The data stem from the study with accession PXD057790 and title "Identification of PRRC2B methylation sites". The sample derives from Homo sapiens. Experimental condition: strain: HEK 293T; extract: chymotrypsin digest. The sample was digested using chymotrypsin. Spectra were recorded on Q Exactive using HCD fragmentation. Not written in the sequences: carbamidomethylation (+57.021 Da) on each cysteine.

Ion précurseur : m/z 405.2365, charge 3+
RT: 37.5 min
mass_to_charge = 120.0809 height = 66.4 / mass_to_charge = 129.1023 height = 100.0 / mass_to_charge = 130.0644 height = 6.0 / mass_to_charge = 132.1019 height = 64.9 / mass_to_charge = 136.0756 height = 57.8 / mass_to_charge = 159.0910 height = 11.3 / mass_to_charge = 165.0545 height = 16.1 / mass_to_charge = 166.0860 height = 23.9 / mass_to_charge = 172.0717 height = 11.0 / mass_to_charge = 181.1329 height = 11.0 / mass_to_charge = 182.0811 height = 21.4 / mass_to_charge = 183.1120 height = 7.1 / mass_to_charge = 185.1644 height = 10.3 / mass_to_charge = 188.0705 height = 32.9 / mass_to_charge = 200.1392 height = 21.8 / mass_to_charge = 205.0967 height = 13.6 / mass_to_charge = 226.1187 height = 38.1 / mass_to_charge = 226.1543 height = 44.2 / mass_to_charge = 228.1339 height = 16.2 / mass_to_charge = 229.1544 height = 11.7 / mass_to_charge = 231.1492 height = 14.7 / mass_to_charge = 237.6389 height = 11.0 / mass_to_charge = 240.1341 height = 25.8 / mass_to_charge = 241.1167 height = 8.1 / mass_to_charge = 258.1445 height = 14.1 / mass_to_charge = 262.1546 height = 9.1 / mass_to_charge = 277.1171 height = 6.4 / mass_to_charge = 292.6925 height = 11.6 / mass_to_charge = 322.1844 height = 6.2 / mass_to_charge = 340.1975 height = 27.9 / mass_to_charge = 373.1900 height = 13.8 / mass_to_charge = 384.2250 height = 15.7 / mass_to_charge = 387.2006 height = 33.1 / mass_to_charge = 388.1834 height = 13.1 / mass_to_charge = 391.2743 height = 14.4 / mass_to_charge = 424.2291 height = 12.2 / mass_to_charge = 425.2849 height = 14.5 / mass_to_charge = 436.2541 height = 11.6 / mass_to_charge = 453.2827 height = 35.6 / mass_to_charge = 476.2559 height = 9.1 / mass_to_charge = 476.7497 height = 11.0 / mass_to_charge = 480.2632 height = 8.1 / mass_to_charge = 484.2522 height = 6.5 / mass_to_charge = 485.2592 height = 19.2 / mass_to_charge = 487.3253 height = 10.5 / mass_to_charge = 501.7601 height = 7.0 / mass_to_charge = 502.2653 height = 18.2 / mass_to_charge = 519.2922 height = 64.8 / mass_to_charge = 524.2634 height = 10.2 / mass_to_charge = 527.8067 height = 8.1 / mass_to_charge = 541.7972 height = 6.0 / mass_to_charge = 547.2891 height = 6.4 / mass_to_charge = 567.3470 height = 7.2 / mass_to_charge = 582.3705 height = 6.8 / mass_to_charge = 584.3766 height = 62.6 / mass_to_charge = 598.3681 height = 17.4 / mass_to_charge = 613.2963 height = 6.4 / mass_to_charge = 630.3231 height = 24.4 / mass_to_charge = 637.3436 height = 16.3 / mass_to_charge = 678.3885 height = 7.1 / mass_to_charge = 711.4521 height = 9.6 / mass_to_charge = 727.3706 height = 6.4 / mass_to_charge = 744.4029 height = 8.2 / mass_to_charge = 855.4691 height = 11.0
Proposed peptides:
- KEFPQPKNLL, probability 0.99
Molecular formula: C57H92N14O15
Monoisotopic mass: 1212.6867 Da
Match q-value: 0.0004
Protein match: ATP-dependent RNA helicase DHX30 (DHX30, Q7L2E3)
Residues: 48-57
Residues whose order the peaks leave open: K1-E2, F3-P4
Assigned peaks: 120.0809 = imm. F, 132.1019 = y1+, 240.1341 = b2-H2O+, 241.1167 = b2-NH3+, 258.1445 = b2+, 292.6925 = y5++, 340.1975 = internal PKN, 387.2006 = b3-H2O+, 388.1834 = b3-NH3+, 453.2827 = internal PKNL, 476.2559 = b8-H2O++, 476.7497 = b8-NH3++, 484.2522 = b4-H2O+, 485.2592 = b8++, 487.3253 = y4+, 502.2653 = b4+, 541.7972 = b9++, 567.3470 = y5-NH3+, 584.3766 = y5+, 613.2963 = b5-NH3+, 630.3231 = b5+, 678.3885 = internal PQPKNL, 727.3706 = b6+, 855.4691 = b7+